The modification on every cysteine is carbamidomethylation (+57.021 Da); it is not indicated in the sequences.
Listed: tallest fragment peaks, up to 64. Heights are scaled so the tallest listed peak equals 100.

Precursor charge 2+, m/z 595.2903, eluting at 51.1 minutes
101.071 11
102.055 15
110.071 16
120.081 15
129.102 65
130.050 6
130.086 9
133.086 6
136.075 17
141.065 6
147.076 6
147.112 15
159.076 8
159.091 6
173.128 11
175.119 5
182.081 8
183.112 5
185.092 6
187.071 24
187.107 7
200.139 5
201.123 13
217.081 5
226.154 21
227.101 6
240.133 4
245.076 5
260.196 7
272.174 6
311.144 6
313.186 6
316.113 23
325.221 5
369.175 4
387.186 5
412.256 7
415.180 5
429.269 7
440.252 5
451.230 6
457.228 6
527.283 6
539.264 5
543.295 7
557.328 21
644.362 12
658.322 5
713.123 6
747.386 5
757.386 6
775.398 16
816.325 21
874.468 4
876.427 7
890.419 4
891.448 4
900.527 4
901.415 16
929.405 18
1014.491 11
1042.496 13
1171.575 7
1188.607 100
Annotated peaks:
- y5, 557.328
- y6, 644.362
- y7, 775.398
- y8, 874.468
- b2, 187.071
- b3, 316.113
- b4, 415.180
- y7-H2O, 757.386
- a2, 159.076
- a4, 387.186
- Imm-E, 102.055
Possible identities:
* ADEVMSPKVDV (99%)
Elemental formula: C50H84N12O19S | Theoretical neutral mass: 1188.5696 Da | Precursor mass error: -3.0 ppm | Intensity explained: 19% | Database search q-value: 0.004 | Neutral mass: 1188.566 Da | Residues the ladder does not order: A1-D2, P7-V11

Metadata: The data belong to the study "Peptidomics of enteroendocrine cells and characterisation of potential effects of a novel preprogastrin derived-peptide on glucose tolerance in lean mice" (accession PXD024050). Species sampled: Mus musculus. Digestion enzyme: none used. Analysis was carried out on Q Exactive.